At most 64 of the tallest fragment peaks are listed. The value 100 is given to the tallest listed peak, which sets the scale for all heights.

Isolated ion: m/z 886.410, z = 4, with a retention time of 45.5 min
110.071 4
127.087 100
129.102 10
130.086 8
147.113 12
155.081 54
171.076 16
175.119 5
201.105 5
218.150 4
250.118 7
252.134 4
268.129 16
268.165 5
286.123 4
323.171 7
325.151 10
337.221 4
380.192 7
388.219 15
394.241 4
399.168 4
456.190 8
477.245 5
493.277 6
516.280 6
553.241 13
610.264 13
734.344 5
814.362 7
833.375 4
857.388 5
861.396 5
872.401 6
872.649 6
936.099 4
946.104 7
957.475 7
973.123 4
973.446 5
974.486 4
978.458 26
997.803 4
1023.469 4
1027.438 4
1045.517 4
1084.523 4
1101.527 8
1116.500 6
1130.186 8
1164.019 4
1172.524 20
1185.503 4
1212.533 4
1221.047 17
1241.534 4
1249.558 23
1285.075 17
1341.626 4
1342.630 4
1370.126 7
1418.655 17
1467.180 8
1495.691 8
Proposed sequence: GPP(+15.99)GPMGPPGLAGPP(+15.99)GESGREGSP(+15.99)GAEGSP(+15.99)GRDGAP(+15.99)GAK (35%) / something unlisted (65%)
Observed mass: 3541.611 Da
Ion assignments:
| m/z | ion |
|---|---|
| 127.087 | a(2) |
| 129.102 | y(1)-18 |
| 130.086 | y(1)-17 |
| 147.113 | y(1) |
| 155.081 | b(2) |
| 171.076 | P(+15.99)G internal |
| 218.150 | y(2) |
| 250.118 | b(3)-18 |
| 252.134 | GPP internal |
| 268.129 | b(3) |
| 268.165 | PGL internal |
| 286.123 | GPM internal |
| 325.151 | b(4) |
| 388.219 | y(4) |
| 399.168 | P(+15.99)GPM internal |
| 456.190 | P(+15.99)GPMG internal |
| 493.277 | PPGLAG internal |
| 516.280 | y(6) |
| 553.241 | b(6) |
| 610.264 | b(7) |
| 814.362 | y(26)^3 |
| 833.375 | y(27)^3 |
| 861.396 | b(10) |
| 946.104 | y(31)^3 |
| 957.475 | y(10) |
| 974.486 | b(11) |
| 978.458 | y(32)^3 |
| 1045.517 | b(12) |
| 1084.523 | b(13)-18 |
| 1101.527 | y(12) |
| 1130.186 | y(37)^3 |
| 1164.019 | y(25)-17^2 |
| 1172.524 | y(25)^2 |
| 1212.533 | b(27)-18^2 |
| 1221.047 | y(26)^2 |
| 1249.558 | y(27)^2 |
| 1285.075 | y(28)^2 |
| 1341.626 | y(29)^2 |
| 1370.126 | y(30)^2 |
| 1418.655 | y(31)^2 |
| 1467.180 | y(32)^2 |
| 1495.691 | y(33)^2 |

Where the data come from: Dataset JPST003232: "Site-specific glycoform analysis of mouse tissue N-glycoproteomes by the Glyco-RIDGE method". Organism of origin: Mus musculus. The sample: material: stomach. Enzyme used for proteolysis: trypsin. The peptides were measured on LTQ Orbitrap Velos.